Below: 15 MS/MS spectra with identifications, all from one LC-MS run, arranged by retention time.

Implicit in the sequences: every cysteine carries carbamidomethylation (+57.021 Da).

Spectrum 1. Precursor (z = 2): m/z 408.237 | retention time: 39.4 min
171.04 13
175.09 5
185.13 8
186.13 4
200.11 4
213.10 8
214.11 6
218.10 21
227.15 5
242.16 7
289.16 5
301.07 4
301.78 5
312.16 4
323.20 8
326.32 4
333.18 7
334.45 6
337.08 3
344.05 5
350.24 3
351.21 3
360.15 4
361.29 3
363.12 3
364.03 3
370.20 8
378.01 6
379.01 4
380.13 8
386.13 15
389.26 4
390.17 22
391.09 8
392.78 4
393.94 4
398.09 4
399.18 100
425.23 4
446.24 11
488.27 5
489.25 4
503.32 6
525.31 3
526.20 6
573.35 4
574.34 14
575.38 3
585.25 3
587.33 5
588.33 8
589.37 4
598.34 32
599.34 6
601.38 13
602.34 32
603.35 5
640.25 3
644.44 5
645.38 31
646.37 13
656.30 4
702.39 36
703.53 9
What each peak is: {"y2 +AK": 218.10, "y3 +D": 333.18, "y4 +L": 446.24, "y5 +Q": 574.34, "y6 +A": 645.38, "y7 +G": 702.39, "b2 +LG": 171.04, "b3 +A": 242.16, "b4 +Q": 370.20, "b6 +LD": 598.34, "y2-H2O": 200.11, "precursor-H2O 2+": 399.18, "y5 M+1": 575.38, "b6 M+1": 599.34, "y6 M+1": 646.37, "y7 M+1": 703.53}
Hits: {"LGAQLDAK": "99%"}
Share of listed intensity explained: 52%; From protein: TonB dependent receptor (MXAN_1316, Q1DCQ0)

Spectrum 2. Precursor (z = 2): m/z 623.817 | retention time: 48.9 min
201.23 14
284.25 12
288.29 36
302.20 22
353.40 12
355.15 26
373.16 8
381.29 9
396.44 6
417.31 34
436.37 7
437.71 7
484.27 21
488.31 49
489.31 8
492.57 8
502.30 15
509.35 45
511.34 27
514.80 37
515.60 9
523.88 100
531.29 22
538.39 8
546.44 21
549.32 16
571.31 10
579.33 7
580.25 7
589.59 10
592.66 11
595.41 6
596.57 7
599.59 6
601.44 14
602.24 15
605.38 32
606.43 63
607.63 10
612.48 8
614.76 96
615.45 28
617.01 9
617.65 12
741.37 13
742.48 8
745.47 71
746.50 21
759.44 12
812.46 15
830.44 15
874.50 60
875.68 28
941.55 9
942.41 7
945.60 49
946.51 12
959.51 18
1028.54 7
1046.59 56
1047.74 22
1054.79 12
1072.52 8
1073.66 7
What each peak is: {"y2 +LR": 288.29, "y3 +E": 417.31, "y4 +A": 488.31, "y6 +QE": 745.47, "y7 +E": 874.50, "y7 2+": 437.71, "y8 +A": 945.60, "y9 +T": 1046.59, "y9 2+": 523.88, "y10 2+ +L": 580.25, "b2 +SL": 201.23, "b3 +T": 302.20, "b5 +AE": 502.30, "b7 +QE": 759.44, "b8 +A": 830.44, "b9 +E": 959.51, "b10 +L": 1072.52, "y9-H2O": 1028.54, "b3-H2O": 284.25, "b5-H2O": 484.27, "b7-H2O": 741.37, "b8-H2O": 812.46, "b9-H2O": 941.55, "b4 or y6 2+": 373.16, "precursor-H2O 2+": 614.76, "y4 M+1": 489.31, "y6 M+1": 746.50, "y7 M+1": 875.68, "y8 M+1": 946.51, "y9 M+1": 1047.74}
Hits: {"SLTAEQEAELR": "99%"}
Share of listed intensity explained: 61%; From protein: Deoxyhypusine synthase family protein (MXAN_2140, Q1DAG0)

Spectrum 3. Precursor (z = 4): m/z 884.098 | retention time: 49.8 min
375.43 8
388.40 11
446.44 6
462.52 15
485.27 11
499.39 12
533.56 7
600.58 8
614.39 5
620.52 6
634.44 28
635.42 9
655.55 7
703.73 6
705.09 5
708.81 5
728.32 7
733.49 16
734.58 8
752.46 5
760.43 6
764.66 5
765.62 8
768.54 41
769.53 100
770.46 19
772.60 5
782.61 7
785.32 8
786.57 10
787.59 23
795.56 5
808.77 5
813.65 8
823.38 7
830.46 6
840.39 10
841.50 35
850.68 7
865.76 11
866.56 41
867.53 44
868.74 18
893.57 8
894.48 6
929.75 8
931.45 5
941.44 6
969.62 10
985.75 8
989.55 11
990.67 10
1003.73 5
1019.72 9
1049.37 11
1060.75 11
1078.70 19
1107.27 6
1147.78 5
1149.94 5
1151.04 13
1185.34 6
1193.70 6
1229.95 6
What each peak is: {"y3 +AER": 375.43, "y4 +S": 462.52, "y5 +A": 533.56, "y6 +T": 634.44, "y7 +V": 733.49, "y8 +C": 893.57, "y10 +GQ": 1078.70, "y18 2+": 969.62, "y20 2+ +DC": 1107.27, "b3 +CQV": 388.40, "b4 +P": 485.27, "b5 +E": 614.39, "b8 +NTC": 989.55, "b10 +AS": 1147.78, "y16-H2O 2+": 867.53, "b19 2+ or y19 2+": 1049.37, "b9 or y10-H2O": 1060.75, "y6 M+1": 635.42, "y7 M+1": 734.58, "y8 M+1": 894.48}
Hits: {"CQVPENTCASSSDCGEGQECQAGQCVTASAER": "99%"}
Share of listed intensity explained: 32%; From protein: OmpA family protein (MXAN_5152, Q1D218)

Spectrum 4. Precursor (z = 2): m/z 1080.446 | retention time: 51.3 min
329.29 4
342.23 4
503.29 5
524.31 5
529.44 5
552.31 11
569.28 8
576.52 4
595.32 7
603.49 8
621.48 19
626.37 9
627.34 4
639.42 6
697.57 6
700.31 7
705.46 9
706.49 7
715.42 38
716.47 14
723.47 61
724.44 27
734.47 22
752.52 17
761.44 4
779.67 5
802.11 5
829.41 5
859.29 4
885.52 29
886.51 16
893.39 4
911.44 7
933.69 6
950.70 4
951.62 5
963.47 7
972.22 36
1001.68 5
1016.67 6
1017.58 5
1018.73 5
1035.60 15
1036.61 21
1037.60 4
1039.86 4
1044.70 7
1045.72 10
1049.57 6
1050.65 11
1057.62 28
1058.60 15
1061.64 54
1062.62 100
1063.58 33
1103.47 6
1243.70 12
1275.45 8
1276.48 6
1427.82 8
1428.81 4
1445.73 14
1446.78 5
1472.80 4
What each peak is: {"y4": 503.29, "y6 +PD": 715.42, "y8 +GI": 885.52, "y10 +GD": 1057.62, "y10 2+": 529.44, "y12 +AD": 1243.70, "y14 +ND": 1472.80, "y18 2+": 972.22, "b10": 1103.47, "b12 +GD": 1275.45, "b14 +GI": 1445.73, "y6 M+1": 716.47, "y8 M+1": 886.51, "y10 M+1": 1058.60, "b12 M+1": 1276.48, "b14 M+1": 1446.78}
Hits: {"GCPEDENDADGDGIPDKLDK": "90%"}
Share of listed intensity explained: 29%; From protein: OmpA domain protein (MXAN_2090, Q1DAK4)

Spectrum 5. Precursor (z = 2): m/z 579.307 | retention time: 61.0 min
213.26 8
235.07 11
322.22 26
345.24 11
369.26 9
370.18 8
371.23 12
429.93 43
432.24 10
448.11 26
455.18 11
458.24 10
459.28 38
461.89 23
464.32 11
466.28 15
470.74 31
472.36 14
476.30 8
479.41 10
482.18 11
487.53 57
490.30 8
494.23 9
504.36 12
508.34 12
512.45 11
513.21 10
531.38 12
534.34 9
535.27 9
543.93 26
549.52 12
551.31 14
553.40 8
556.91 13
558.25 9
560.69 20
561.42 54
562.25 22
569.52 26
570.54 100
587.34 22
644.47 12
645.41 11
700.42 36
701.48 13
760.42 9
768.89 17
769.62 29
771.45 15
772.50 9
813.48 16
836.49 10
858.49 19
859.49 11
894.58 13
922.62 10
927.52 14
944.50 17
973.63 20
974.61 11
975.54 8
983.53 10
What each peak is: {"y2 +FR": 322.22, "y3 +H": 459.28, "y4 +Q": 587.34, "y5 +L": 700.42, "y6 +A": 771.45, "y7 +S": 858.49, "y7 2+": 429.93, "y8 +D": 973.63, "y8 2+": 487.53, "y9 2+ +L": 543.93, "b5": 458.24, "b8 +LQH": 836.49, "b9 +F": 983.53, "b4-H2O": 369.26, "b6-H2O": 553.40, "precursor-H2O 2+": 570.54, "y5 M+1": 701.48, "y6 M+1": 772.50, "y7 M+1": 859.49, "y8 M+1": 974.61}
Hits: {"ALDSALQHFR": "99%"}
Share of listed intensity explained: 44%; From protein: Aminopeptidase N (MXAN_5137, Q1D232)

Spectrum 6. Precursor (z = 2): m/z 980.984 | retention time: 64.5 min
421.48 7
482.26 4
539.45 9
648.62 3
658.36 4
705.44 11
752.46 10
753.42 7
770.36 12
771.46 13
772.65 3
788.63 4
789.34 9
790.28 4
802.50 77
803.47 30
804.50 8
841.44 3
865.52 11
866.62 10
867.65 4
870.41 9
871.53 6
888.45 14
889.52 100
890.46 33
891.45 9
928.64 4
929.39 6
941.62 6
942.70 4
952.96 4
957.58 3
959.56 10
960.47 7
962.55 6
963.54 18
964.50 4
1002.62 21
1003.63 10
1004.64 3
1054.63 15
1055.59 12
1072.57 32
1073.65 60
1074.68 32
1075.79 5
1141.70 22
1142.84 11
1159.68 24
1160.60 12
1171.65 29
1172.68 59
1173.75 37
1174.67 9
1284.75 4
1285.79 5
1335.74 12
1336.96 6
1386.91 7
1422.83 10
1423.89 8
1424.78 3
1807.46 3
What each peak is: {"y7": 705.44, "y8 +P": 802.50, "y9 +S": 889.52, "y10 +L": 1002.62, "y11 +A": 1073.65, "y12 +V": 1172.68, "y13 +Y": 1335.74, "y14 +S": 1422.83, "b6": 539.45, "b8 +SY": 789.34, "b9 +V": 888.45, "b10 +A": 959.56, "b11 +L": 1072.57, "b12 +S": 1159.68, "b8-H2O": 771.46, "b9-H2O": 870.41, "b10-H2O": 941.62, "b11-H2O": 1054.63, "b12-H2O": 1141.70, "a14": 1285.79, "b8-H2O M+1": 772.65, "b8 M+1": 790.28, "y8 M+1": 803.47, "y9 M+1": 890.46, "b10-H2O M+1": 942.70, "b10 M+1": 960.47, "y10 M+1": 1003.63, "y11 M+1": 1074.68, "b12-H2O M+1": 1142.84, "b12 M+1": 1160.60, "y12 M+1": 1173.75, "y14 M+1": 1423.89}
Hits: {"GPPTADSYVALSPGTSVEGR": "99%"}
Share of listed intensity explained: 76%; From protein: Extracellular protease domain protein (MXAN_6539, Q1CY62)

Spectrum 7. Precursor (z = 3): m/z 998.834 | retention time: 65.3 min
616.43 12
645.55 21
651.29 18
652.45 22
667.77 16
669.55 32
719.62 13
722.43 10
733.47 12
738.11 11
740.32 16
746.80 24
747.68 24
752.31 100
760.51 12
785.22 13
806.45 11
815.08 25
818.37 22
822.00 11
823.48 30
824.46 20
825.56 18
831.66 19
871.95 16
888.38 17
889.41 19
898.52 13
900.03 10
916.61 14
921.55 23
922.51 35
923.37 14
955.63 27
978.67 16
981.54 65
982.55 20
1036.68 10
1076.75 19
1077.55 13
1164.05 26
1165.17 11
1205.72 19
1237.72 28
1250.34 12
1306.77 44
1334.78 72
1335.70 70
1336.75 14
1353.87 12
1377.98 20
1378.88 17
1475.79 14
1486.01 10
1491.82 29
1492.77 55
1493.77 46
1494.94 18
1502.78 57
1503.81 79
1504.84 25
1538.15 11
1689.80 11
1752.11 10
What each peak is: {"y6": 651.29, "y8 +AT": 823.48, "y9 +V": 922.51, "y12 +DTV": 1237.72, "y13 +P": 1334.78, "y15 +PA": 1502.78, "b7": 669.55, "b11": 1036.68, "b14 +QAA": 1306.77, "b16 +GE": 1492.77, "b16 2+": 746.80, "y8-NH3": 806.45, "b7-NH3": 652.45, "b16-H2O 2+": 738.11, "b18-H2O 2+": 822.00, "b21-H2O 2+": 978.67, "y7 or y15 2+": 752.31, "y8 M+1": 824.46, "y9 M+1": 923.37, "y13 M+1": 1335.70, "b16 M+1": 1493.77}
Hits: {"EKAPATAPAAQQAAGEPAPDTVVATFGDGQK": "90%"}
Share of listed intensity explained: 47%; From protein: Lipoprotein (MXAN_4966, Q1D2K1)

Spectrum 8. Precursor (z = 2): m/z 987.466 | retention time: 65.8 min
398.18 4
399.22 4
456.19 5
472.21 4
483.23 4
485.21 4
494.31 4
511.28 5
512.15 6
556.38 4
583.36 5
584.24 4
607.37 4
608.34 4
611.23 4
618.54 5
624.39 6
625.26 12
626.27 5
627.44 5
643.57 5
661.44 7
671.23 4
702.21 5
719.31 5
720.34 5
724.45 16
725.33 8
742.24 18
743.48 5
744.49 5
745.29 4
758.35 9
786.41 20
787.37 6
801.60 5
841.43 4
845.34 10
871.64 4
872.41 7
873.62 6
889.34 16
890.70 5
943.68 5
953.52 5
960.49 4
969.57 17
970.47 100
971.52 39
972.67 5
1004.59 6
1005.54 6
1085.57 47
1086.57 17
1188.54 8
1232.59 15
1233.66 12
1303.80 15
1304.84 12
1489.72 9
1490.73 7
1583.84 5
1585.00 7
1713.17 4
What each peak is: {"y7": 786.41, "y9 +PS": 970.47, "y10 +D": 1085.57, "y11 +F": 1232.59, "y12 +A": 1303.80, "y14 +GE": 1489.72, "y16 2+ +AQ": 845.34, "b5": 485.21, "b7 +GE": 671.23, "b8 +A": 742.24, "b9 +F": 889.34, "b12 +DPS": 1188.54, "b16": 1583.84, "y9-NH3": 953.52, "b8-H2O": 724.45, "b9-NH3": 872.41, "y7 M+1": 787.37, "y9 M+1": 971.52, "y10 M+1": 1086.57, "y11 M+1": 1233.66, "y12 M+1": 1304.84, "y14 M+1": 1490.73}
Hits: {"DAVAQGEAFDPSPANIESR": "99%"}
Share of listed intensity explained: 63%; From protein: Peptidase, M16B family member (MXAN_7497, Q1CVH3)

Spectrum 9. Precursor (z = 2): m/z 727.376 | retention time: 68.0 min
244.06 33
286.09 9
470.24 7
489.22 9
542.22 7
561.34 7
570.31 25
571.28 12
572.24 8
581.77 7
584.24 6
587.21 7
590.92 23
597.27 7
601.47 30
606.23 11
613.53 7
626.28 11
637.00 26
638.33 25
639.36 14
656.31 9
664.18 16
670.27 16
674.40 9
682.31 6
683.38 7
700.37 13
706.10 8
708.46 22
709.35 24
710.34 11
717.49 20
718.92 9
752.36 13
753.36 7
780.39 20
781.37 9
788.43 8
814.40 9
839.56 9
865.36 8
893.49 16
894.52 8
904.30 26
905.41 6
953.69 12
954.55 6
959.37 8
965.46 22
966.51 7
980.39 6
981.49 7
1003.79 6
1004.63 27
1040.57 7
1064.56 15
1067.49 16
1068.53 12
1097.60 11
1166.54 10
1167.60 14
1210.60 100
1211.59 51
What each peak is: {"y7": 780.39, "y8 +L": 893.49, "y9 +F": 1040.57, "y10 +G": 1097.60, "y11 +L": 1210.60, "b6": 561.34, "b7 +L": 674.40, "b7-H2O": 656.31, "a11": 1067.49, "b3 or y2": 244.06, "y7 M+1": 781.37, "y8 M+1": 894.52, "y11 M+1": 1211.59}
Hits: {"AGDLGFLGINHDPK": "90%"}
Share of listed intensity explained: 32%; From protein: Acyl-CoA dehydrogenase (MXAN_2969, Q1D845)

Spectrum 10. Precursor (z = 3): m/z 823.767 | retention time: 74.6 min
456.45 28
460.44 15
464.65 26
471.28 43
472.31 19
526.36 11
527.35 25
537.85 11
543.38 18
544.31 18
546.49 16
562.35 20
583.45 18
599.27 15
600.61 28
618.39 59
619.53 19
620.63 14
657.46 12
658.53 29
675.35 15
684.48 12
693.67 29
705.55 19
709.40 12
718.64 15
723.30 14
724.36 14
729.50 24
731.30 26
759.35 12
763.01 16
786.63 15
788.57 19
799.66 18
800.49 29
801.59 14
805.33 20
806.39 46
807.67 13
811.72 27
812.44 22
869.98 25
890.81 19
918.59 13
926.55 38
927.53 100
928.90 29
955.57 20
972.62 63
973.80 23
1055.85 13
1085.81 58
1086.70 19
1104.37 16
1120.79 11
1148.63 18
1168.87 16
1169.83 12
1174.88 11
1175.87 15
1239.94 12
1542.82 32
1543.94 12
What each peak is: {"y6": 618.39, "y9 +PVL": 927.53, "b14": 1542.82, "b16 2+ +PV": 869.98, "y5-H2O": 543.38, "b13-H2O 2+": 705.55, "b14-H2O 2+": 763.01, "b8 or b17 2+": 926.55, "y6 M+1": 619.53}
Hits: {"LVINQQTEEIASTDPVLGPTTSR": "90%"}
Share of listed intensity explained: 22%; From protein: General secretion pathway protein D (gspD, Q1D9E0)

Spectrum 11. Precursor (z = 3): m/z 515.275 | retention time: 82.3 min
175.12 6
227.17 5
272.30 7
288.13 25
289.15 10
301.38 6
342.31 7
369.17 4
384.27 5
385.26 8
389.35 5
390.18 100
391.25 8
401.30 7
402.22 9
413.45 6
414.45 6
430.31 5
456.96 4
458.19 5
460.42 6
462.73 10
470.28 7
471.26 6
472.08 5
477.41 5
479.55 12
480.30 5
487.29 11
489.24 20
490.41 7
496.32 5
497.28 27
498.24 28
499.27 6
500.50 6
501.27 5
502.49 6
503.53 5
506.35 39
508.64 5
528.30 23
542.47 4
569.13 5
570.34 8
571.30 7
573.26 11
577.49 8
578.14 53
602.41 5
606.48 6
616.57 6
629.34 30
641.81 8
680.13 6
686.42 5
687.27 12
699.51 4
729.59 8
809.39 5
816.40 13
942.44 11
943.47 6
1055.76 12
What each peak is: {"y1 +R": 175.12, "y4 +GAS": 390.18, "y5 +V": 489.24, "y6 +L": 602.41, "y11 2+": 573.26, "y13 2+ +TQ": 687.27, "b5": 528.30, "b9": 942.44, "b11 2+ +LV": 578.14, "b12 2+ +G": 606.48, "b13 2+ +A": 641.81, "b8-H2O": 809.39, "b9-H2O 2+": 462.73, "y4 M+1": 391.25, "y5 M+1": 490.41, "b9 M+1": 943.47}
Hits: {"GITQQDLADLVGASR": "99%"}
Share of listed intensity explained: 40%; From protein: Transcriptional regulator MrpC (mrpC, Q1D244)

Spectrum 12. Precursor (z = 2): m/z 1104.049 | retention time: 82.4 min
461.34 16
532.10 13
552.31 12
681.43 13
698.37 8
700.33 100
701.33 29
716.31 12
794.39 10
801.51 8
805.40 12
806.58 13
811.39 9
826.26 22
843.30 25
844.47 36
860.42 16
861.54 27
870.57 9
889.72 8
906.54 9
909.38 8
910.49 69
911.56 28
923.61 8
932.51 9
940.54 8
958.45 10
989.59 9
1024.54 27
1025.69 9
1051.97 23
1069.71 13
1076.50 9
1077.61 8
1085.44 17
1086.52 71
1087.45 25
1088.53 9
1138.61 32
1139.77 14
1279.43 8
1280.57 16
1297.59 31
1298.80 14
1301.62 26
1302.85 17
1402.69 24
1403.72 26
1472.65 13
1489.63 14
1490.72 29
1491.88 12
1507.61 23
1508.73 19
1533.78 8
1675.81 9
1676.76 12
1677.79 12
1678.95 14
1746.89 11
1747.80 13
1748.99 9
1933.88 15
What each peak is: {"y3 +WQK": 461.34, "y6 +PAA": 700.33, "y8 +PL": 910.49, "y9 +N": 1024.54, "y10 +N": 1138.61, "y11 +Y": 1301.62, "y12 +T": 1402.69, "y13 +M": 1533.78, "y14 2+ +S": 811.39, "y15 +G": 1677.79, "b8": 805.40, "b9 +T": 906.54, "b12 +YNN": 1297.59, "b14 +PL": 1507.61, "b16 +PA": 1675.81, "b17 +A": 1746.89, "b12-NH3": 1280.57, "b14-H2O": 1489.63, "b14-NH3": 1490.72, "y6 M+1": 701.33, "y8 M+1": 911.56, "y9 M+1": 1025.69, "y10 M+1": 1139.77, "y12 M+1": 1403.72, "b14-NH3 M+1": 1491.88, "b14 M+1": 1508.73, "y15 M+1": 1678.95, "b17 M+1": 1747.80}
Hits: {"TDIVTGSMTYNNPLPAAWQK": "99%"}
Share of listed intensity explained: 54%; From protein: ABC transporter substrate-binding protein (MXAN_6985, Q1CWX4)

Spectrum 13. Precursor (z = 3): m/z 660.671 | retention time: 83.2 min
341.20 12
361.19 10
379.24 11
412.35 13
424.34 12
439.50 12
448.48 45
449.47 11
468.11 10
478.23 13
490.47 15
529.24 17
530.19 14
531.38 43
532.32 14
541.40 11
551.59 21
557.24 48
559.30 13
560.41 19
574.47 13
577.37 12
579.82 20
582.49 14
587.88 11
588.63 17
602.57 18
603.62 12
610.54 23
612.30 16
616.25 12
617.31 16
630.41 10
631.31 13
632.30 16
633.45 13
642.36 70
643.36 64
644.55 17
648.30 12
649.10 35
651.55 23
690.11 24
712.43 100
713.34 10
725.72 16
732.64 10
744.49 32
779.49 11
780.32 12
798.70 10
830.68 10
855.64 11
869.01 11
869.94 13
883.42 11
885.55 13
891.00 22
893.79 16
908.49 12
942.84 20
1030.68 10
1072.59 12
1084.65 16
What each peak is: {"y3 +ADR": 361.19, "y5 +GI": 531.38, "y9": 885.55, "y14 2+": 712.43, "b6": 557.24, "b9 +PTQ": 883.42, "b13 2+": 612.30, "b15 2+ +LI": 725.72, "y5 M+1": 532.32}
Hits: {"GAEDALPTQDPGALIGIADR": "90%"}
Share of listed intensity explained: 22%; From protein: Glycine--tRNA ligase beta subunit (glyS, Q1D7R9)

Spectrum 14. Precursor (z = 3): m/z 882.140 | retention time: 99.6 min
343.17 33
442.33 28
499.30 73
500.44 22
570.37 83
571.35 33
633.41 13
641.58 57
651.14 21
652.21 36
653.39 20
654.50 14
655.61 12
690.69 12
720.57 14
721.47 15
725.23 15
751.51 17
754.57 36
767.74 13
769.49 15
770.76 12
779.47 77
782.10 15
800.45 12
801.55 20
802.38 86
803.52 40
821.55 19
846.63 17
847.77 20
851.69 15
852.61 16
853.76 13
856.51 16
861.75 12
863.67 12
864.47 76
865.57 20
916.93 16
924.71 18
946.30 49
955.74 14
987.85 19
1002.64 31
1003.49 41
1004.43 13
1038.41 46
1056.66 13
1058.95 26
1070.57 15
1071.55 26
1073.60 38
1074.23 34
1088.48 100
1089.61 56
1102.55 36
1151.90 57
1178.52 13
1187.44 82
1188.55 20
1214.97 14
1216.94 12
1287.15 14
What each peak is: {"y3 +APR": 343.17, "y4 +V": 442.33, "y5 +G": 499.30, "y6 +A": 570.37, "y7 +A": 641.58, "y8 +I": 754.57, "y10 +GL": 924.71, "y13 2+ +LVE": 633.41, "b10": 1088.48, "b13 2+ +PPP": 690.69, "b18 2+": 946.30, "b19 2+ +I": 1002.64, "b20 2+ +A": 1038.41, "b21 2+ +A": 1073.60, "b22 2+ +G": 1102.55, "b23 2+ +V": 1151.90, "b24 2+ +A": 1187.44, "y15-H2O 2+": 721.47, "b10-H2O": 1070.57, "b10-NH3": 1071.55, "y5 M+1": 500.44, "y6 M+1": 571.35, "b10 M+1": 1089.61}
Hits: {"LDYGENEGPLPPPLVEGLIAAGVAPR": "90%"}
Share of listed intensity explained: 51%; From protein: S-adenosyl-L-methionine: L-methionine S-methyltransferase (MXAN_1123, Q1DD90)

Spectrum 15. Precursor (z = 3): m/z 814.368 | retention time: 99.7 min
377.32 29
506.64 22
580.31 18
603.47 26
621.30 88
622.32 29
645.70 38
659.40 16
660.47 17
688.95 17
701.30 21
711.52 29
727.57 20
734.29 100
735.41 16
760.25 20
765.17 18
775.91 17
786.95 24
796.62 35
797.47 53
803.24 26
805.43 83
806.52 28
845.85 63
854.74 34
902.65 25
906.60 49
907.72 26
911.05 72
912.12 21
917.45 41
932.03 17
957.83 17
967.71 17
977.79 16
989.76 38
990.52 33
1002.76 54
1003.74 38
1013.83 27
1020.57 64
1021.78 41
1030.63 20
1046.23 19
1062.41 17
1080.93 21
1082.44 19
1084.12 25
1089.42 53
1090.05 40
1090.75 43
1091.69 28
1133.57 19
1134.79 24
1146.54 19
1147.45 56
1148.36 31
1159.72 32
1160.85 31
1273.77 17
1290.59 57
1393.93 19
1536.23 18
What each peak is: {"y3 +TEK": 377.32, "y5 +DE": 621.30, "y6 +L": 734.29, "y7 +A": 805.43, "y8 +T": 906.60, "y9 +N": 1020.57, "b8": 917.45, "b9 +I": 1030.63, "b10 +E": 1159.72, "b10 2+": 580.31, "b11 +M": 1290.59, "b11 2+": 645.70, "b12 2+ +M": 711.52, "b15 2+ +NTA": 854.74, "b16 2+ +L": 911.05, "y10-H2O": 1133.57, "y16-H2O 2+": 932.03, "y18-H2O 2+": 1046.23, "y20-H2O 2+": 1146.54, "y5 M+1": 622.32, "y6 M+1": 735.41, "y7 M+1": 806.52, "y8 M+1": 907.72}
Hits: {"MNSIDDQIIEMMNTALDETEK": "99%"}
Share of listed intensity explained: 44%; From protein: 3-hydroxyacyl-CoA dehydrogenase (MXAN_5136, Q1D233)

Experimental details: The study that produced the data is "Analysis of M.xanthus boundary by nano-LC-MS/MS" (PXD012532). The sample derives from Myxococcus xanthus DK 1622. Experimental condition: strain: DK1622; material: colony cells from interaction zone; medium: CTT agar (1.5%); pairing: wild type with wild type (non-boundary); genotype: wild type. Digestion enzyme: trypsin. Which instrument and fragmentation? LTQ Orbitrap Velos and CID. The fragment scans are low resolution (about ±0.5 m/z).